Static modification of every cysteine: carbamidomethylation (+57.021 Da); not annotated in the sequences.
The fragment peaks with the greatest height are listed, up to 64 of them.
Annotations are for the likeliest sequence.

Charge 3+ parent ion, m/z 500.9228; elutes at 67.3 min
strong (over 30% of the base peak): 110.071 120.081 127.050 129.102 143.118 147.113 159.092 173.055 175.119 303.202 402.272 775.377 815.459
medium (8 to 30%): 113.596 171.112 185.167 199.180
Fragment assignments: 129.102 -> y1-H2O, 147.113 -> y1, 173.055 -> b2, 303.202 -> y3, 402.272 -> y4, 815.459 -> y8
Shortlist:
  GDGDEVLANDLVGVK: very likely
Modifications: none
Molecular formula: C63H105N17O25
Calculated mass: 1499.7468 Da
Intensity explained: 38%
Bonds covered: 5 of 14
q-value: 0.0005
Neutral mass: 1499.747 Da

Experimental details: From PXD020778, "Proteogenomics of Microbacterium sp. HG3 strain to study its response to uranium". Sample from Microbacterium sp. For digestion, trypsin was used. Instrument: Q Exactive HF.